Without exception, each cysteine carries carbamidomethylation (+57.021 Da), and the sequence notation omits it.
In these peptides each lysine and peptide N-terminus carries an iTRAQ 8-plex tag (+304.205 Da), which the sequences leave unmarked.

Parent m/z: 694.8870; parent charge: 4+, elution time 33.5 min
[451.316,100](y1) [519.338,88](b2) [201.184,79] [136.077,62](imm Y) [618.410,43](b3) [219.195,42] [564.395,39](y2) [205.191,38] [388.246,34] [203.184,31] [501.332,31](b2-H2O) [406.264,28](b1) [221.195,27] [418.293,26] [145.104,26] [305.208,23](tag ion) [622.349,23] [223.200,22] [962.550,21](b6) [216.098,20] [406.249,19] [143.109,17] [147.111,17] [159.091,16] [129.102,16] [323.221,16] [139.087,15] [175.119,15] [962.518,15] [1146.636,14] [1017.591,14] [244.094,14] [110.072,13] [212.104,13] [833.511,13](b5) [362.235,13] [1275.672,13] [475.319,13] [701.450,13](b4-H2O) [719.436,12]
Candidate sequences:
#1 TIVTNEYMKDDFFIK, probability 99%
Formula: C107[13C]21H202N27[15N]3O35S; Calculated mass: 2775.5285 Da; Cleavages seen: 7 of 14; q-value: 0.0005; Species: Felis catus; Neutral mass: 2775.519 Da; Stretches of unproven order: T4-N5, Y7-F13

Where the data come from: The sample comes from Felis catus. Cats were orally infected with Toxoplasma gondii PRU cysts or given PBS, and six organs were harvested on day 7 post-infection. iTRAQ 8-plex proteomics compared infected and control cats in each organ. The sample: time: 7 days post-infection. Protease: trypsin. The measurements were made on TripleTOF 5600.